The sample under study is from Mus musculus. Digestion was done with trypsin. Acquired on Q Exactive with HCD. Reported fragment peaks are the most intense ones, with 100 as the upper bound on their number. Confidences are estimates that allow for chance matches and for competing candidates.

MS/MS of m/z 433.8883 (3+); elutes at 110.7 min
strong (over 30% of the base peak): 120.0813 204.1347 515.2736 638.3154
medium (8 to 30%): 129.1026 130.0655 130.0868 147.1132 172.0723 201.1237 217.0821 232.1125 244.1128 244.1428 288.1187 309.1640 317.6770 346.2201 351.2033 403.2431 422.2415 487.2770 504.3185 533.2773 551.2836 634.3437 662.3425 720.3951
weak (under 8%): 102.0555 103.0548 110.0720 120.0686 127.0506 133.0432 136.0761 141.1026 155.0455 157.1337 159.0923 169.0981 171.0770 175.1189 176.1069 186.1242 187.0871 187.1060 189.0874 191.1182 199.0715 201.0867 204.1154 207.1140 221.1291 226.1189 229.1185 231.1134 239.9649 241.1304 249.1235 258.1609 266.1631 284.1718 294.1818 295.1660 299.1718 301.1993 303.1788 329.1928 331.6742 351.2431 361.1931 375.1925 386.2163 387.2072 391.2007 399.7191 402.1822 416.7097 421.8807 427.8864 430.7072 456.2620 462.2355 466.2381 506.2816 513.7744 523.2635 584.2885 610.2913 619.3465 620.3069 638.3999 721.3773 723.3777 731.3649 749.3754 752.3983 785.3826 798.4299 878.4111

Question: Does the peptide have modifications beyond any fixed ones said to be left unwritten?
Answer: No, none to report.

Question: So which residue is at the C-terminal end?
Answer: K, lysine.

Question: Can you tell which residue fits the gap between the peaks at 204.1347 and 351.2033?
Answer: Gap: 147.0686 | Match: phenylalanine (F) | Residue mass: 147.0684

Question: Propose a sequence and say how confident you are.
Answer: TRAWFSEAFGK
Conf.: high, 99%

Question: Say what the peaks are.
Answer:
102.0555	imm. E
120.0813	imm. F
129.1026	y_1-H2O
130.0868	y_1-NH3
147.1132	y_1
159.0923	imm. W
176.1069	y_3²⁺
186.1242	y_2-H2O
187.1060	y_2-NH3
189.0874	internal SE-CO
199.0715	internal SE-H2O
201.0867	internal EA
204.1347	y_2
217.0821	internal SE
241.1304	b_2-NH3
288.1187	internal SEA
301.1993	a_3
329.1928	b_3
331.6742	b_5²⁺
351.2033	y_3
375.1925	b_6²⁺
422.2415	y_4
427.8864	parent-H2O³⁺
430.7072	b_7-H2O²⁺
487.2770	a_4
515.2736	b_4
533.2773	y_5-H2O
551.2836	y_5
620.3069	y_6-H2O
634.3437	a_5
638.3154	y_6
662.3425	b_5
721.3773	a_6
731.3649	b_6-H2O
749.3754	b_6
785.3826	y_7
878.4111	b_7

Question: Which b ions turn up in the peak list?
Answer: b3, b4, b5, b6 and b7.

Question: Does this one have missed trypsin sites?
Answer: Total missed: 1 (after R2).

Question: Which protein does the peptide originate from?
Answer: Apolipoprotein C-I (Apoc1, P34928), residues 68 to 78.

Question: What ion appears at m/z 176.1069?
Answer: Peak m/z 176.1069 -> y_3²⁺: the last 3 residues (FGK), charge 2+.